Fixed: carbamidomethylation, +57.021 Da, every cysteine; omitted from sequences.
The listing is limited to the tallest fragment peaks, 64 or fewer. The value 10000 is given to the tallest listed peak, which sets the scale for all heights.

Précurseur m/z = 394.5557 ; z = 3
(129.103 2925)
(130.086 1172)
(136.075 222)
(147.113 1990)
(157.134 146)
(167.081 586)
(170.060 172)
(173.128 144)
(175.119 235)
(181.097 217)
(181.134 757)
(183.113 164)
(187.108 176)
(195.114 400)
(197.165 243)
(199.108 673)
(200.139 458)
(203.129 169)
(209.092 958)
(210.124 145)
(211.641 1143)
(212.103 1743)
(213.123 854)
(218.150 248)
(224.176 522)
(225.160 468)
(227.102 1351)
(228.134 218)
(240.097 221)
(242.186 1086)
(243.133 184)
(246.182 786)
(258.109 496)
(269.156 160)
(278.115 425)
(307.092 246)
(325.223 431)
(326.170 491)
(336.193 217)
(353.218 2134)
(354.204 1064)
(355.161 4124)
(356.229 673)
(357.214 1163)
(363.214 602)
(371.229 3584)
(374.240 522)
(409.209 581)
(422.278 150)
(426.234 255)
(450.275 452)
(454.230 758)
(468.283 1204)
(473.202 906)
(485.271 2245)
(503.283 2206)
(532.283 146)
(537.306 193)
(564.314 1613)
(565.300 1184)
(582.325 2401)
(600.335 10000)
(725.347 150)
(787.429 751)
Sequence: KLEPNPEQVK
Probability correct: 99%
Runners-up: none found
Modifications: none
Precursor error: +0.1 ppm
Bond coverage: 8 of 9
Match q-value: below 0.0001
Residues the ladder does not order: K1-L2
Fragment assignments: 600.335 y5, 355.161 internal PEQ, 371.229 b3, 129.103 y1-18, 582.325 b5, 485.271 y4-18, 503.283 y4, 353.218 b3-18, 147.113 y1, 212.103 internal PN, 564.314 b5-18, 227.102 internal EP, 468.283 b4, 565.300 b5-17, 130.086 y1-17, 357.214 y3-17, 242.186 b2, 354.204 b3-17, 209.092 internal EP-18, 246.182 y2, 454.230 internal LEPN, 199.108 internal EP-28, 356.229 y3-18, 374.240 y3, 224.176 b2-18, 258.109 internal EQ, 225.160 b2-17, 200.139 internal QV-28, 450.275 b4-18, 240.097 internal EQ-18, 228.134 internal QV, 243.133 internal LE

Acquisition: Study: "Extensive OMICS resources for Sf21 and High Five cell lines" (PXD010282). Species listed for the study: Spodoptera frugiperda and Trichoplusia ni. Experimental condition: strain: High Five; material: cells; extract: tryptic peptides, high pH reversed-phase prefractionated; method: MaxQuant Andromeda peak list, HCD FTMS. Digested with trypsin. Fragment m/z values are singly charged equivalents where a charge could be assigned, and as recorded otherwise.